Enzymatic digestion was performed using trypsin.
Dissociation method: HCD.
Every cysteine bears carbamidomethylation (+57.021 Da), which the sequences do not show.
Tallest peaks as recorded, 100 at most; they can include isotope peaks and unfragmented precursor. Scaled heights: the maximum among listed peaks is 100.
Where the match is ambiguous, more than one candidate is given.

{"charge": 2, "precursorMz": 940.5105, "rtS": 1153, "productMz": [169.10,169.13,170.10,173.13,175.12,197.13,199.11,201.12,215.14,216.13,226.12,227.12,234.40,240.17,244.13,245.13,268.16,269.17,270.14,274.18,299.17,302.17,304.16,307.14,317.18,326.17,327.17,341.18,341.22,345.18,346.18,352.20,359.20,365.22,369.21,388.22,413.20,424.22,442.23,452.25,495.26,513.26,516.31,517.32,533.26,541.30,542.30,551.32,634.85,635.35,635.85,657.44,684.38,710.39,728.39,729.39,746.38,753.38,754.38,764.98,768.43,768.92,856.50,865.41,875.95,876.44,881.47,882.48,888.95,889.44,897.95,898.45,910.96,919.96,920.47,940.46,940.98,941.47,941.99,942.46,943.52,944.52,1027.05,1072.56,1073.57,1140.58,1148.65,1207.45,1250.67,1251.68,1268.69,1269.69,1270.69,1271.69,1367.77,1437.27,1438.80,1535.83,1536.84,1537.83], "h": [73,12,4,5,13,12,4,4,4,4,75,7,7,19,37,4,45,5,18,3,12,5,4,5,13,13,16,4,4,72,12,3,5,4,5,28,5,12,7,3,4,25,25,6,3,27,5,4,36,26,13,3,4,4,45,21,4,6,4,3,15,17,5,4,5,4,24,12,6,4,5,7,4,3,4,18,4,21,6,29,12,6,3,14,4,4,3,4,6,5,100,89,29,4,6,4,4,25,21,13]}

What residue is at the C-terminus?
Lysine, i.e. K.

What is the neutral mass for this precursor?
1879.006 Da, where the mass equals 2 times (m/z − 1.00728).

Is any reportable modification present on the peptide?
Yep: carbamylation on the N-terminus.

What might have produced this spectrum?
(+43.01)-SLTPAVPVESKPDKPSGK, probability 0.99

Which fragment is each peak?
[(169.10, "int PA"), (169.13, "int VP-CO"), (170.10, "int PA iso1"), (197.13, "int VP"), (199.11, "int TP"), (215.14, "int LT"), (216.13, "a2"), (226.12, "b2-H2O"), (227.12, "b2-H2O iso1"), (244.13, "b2"), (245.13, "b2 iso1"), (268.16, "int PAV"), (269.17, "int PAV iso1"), (270.14, "int TPA"), (317.18, "a3"), (326.17, "int PVE"), (327.17, "b3-H2O"), (341.18, "int KPD"), (345.18, "b3"), (346.18, "b3 iso1"), (365.22, "int PAVP"), (369.21, "int TPAV"), (388.22, "y4"), (413.20, "int PVES"), (424.22, "b4-H2O"), (442.23, "b4"), (495.26, "b5-H2O"), (513.26, "b5"), (516.31, "y5"), (517.32, "y5 iso1"), (541.30, "int PVESK"), (542.30, "int PVESK iso1"), (634.85, "y12^2"), (635.35, "y12^2 iso1"), (635.85, "y12^2 iso2"), (684.38, "y13^2"), (710.39, "y7-H2O"), (728.39, "y7"), (729.39, "y7 iso1"), (768.43, "y15^2"), (768.92, "y15^2 iso1"), (856.50, "y8"), (943.52, "y9"), (944.52, "y9 iso1"), (1072.56, "y10"), (1073.57, "y10 iso1"), (1250.67, "y12-H2O"), (1268.69, "y12"), (1269.69, "y12 iso1"), (1270.69, "y12 iso2"), (1271.69, "y12 iso3"), (1367.77, "y13"), (1438.80, "y14"), (1535.83, "y15"), (1536.84, "y15 iso1"), (1537.83, "y15 iso2")]

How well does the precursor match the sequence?
The error is +0.7 ppm, given a calculated m/z of 940.5098.